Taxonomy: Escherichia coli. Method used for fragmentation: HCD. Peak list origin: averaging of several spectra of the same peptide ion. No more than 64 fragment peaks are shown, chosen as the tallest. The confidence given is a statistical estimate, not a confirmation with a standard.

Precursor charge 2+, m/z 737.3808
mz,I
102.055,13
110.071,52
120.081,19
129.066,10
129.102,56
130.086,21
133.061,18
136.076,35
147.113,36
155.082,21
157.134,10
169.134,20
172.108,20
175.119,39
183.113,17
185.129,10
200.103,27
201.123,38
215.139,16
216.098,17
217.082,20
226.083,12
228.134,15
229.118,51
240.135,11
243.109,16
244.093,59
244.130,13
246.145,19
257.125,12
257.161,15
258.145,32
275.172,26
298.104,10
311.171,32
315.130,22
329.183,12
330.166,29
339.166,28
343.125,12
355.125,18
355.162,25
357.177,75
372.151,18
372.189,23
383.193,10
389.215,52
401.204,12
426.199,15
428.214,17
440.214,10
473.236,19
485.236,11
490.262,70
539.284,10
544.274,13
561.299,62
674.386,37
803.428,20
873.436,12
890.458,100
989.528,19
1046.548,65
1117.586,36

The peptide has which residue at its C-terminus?
The residue is lysine (K).

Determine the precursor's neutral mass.
1472.747 Da, from (m/z − 1.00728) × 2.

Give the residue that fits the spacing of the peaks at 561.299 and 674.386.
The difference is 113.087, which corresponds to leucine or isoleucine (L/I), residue mass 113.084.

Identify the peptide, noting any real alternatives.
LDQAGVSELATNQK, probability 99%

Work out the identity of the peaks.
y8 = 890.458 | b3 = 357.177 | y4 = 490.262 | y10 = 1046.548 | y5 = 561.299 | int(DQ) = 244.093 | y1-H2O = 129.102 | y3 = 389.215 | b2 = 229.118 | a2 = 201.123 | y6 = 674.386 | y1 = 147.113 | y11 = 1117.586 | y2-NH3 = 258.145 | int(SEL) = 330.166 | b3-H2O = 339.166 | int(QA) = 200.103 | y2 = 275.172 | y3-NH3 = 372.189 | int(DQA) = 315.130 | y1-NH3 = 130.086 | int(SE) = 217.082 | y7 = 803.428 | int(QA-CO) = 172.108 | y4-NH3 = 473.236 | y9 = 989.528 | int(DQAG) = 372.151 | int(TN) = 216.098 | b4 = 428.214 | int(NQ) = 243.109 | int(AGV) = 228.134 | y2-H2O = 257.161 | int(GVS) = 244.130 | y5-NH3 = 544.274 | imm(E) = 102.055 | int(SELA) = 401.204 | a3 = 329.183 | y8-NH3 = 873.436 | int(QAG) = 257.125 | b5 = 485.236 | int(LA-CO) = 157.134 | int(LA) = 185.129 | int(AG) = 129.066